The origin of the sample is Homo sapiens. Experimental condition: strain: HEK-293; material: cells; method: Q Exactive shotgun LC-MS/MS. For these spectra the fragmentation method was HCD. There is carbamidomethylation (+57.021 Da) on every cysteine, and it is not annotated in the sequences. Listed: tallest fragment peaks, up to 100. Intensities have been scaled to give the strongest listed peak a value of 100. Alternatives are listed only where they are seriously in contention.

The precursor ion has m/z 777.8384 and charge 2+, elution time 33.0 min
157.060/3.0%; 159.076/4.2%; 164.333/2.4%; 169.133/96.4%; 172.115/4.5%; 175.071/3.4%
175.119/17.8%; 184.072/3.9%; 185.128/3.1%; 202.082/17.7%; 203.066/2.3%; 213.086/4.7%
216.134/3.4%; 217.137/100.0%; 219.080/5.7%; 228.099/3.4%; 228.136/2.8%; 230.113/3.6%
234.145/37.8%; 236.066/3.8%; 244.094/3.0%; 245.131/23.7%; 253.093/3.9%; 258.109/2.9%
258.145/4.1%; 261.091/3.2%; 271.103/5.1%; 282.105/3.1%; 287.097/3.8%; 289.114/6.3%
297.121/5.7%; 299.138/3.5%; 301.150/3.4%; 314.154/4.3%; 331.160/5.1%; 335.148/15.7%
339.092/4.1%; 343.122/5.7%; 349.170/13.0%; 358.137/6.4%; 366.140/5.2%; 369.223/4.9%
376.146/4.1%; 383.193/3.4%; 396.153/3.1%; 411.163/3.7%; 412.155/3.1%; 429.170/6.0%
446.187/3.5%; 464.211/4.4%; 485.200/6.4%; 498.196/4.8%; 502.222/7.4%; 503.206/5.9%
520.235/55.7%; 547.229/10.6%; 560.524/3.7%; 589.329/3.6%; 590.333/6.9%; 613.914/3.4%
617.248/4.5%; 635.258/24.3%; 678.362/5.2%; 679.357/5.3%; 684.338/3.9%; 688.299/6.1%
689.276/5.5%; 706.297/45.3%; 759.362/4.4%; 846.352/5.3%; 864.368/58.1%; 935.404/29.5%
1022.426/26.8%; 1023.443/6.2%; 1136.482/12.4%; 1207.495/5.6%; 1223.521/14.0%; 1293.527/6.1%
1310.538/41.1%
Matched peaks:
ion	m/z
int SS-H2O	157.060
int SA	159.076
int SS	175.071
int SN-H2O	184.072
int SN	202.082
int DS	203.066
y2-H2O+	216.134
a2+	217.137
int MS	219.080
int ASA	230.113
y2+	234.145
int AN(deam)G	244.094
b2+	245.131
int AAN(deam)	258.109
int SSN-H2O	271.103
int N(deam)GN	287.097
int SSN	289.114
int ASAA	301.150
b3-H2O+	314.154
y3-H2O+	331.160
y3+	349.170
int AN(deam)GN	358.137
int SSNS	376.146
y4-NH3+	446.187
y5-H2O+	502.222
y5-NH3+	503.206
y5+	520.235
y6-H2O+	617.248
y6+	635.258
y7-NH3+	689.276
y7+	706.297
y9-H2O+	846.352
y9+	864.368
y10+	935.404
y11+	1022.426
y12+	1136.482
y13+	1223.521
y14-NH3+	1293.527
y14+	1310.538
First choice: IMSSNSASAAN(deam)GNDSK
How sure: very strong, 99%
Modified residues: deamidation on N11; Error: -0.3 ppm; Bonds covered: 11 of 15; From protein: Polypyrimidine tract-binding protein 1 (PTBP1, P26599); Observed mass: 1553.662 Da; Order not fixed by the main ion series: I1-M2, S8-A9, G12-N13, S15-K16